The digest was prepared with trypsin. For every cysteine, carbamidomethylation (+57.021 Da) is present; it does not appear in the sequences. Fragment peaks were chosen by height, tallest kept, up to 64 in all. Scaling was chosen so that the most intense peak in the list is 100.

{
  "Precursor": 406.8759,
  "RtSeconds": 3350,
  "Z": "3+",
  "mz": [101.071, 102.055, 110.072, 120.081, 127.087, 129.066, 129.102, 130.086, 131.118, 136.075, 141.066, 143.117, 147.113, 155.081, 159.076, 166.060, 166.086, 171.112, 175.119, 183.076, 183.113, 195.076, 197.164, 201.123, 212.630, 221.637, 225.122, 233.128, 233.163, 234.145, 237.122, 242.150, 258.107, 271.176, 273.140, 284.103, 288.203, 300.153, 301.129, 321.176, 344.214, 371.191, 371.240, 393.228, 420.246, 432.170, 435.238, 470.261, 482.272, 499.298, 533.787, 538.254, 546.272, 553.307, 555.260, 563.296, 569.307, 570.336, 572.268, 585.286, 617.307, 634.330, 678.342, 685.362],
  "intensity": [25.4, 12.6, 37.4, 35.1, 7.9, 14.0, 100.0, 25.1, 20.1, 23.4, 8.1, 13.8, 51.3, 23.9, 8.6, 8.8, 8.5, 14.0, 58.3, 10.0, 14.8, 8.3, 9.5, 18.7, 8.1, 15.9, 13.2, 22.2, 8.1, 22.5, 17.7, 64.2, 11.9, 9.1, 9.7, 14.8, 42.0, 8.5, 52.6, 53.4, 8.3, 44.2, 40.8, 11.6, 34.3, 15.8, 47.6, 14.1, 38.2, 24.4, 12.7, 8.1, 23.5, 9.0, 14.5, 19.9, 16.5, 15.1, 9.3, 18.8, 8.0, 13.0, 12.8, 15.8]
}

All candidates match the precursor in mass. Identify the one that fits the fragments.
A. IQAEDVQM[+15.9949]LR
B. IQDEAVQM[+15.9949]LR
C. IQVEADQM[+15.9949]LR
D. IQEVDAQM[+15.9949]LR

Selected: D, IQEVDAQM[+15.9949]LR. Ion matches (b and y): 5 for A, 5 for B, 6 for C and 9 for D.

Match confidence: 99%
Labelled peaks:
175.119  y1
288.203  y2
435.238  y3
563.296  y4
634.330  y5
242.150  b2
371.191  b3
470.261  b4
585.286  b5
271.176  y2-NH3
371.240  y3-CH4SO
499.298  y4-CH4SO
546.272  y4-NH3
570.336  y5-CH4SO
617.307  y5-NH3
685.362  y6-CH4SO
225.122  b2-NH3
101.071  immonium Q
102.055  immonium E